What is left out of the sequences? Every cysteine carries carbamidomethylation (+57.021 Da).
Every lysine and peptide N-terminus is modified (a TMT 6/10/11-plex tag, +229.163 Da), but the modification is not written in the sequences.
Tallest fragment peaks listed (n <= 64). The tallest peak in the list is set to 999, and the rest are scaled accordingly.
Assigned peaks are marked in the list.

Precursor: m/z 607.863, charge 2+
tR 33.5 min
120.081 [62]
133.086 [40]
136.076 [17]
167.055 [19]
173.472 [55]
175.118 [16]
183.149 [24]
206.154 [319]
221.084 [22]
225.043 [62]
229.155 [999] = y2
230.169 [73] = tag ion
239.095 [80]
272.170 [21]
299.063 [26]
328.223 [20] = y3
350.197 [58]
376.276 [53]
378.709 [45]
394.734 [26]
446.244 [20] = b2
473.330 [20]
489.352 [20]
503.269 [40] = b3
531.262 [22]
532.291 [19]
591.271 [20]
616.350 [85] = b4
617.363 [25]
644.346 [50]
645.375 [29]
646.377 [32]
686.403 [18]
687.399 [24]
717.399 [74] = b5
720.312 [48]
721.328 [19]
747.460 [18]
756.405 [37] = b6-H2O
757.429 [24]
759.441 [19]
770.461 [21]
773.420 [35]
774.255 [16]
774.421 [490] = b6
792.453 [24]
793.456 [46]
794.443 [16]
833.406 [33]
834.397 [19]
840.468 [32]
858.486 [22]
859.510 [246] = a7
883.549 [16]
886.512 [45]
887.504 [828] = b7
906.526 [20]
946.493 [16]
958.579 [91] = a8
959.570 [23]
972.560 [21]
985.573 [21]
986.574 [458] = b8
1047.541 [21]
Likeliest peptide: SEGLTGLVPL
Posterior probability: 99%
Modifications: only the fixed ones; Chemical formula: C52[13C]4H96N11[15N]O17; Backbone bonds with an ion: 7 of 9; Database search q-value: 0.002; Taxon: Chlamydomonas reinhardtii; Precursor neutral mass: 1213.711 Da

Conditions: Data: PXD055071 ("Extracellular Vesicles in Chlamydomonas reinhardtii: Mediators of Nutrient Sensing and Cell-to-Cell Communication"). The sample derives from Chlamydomonas reinhardtii. Sample details: material: extracellular vesicles from culture medium. The digestion used trypsin. Instrument: Orbitrap Fusion, HCD.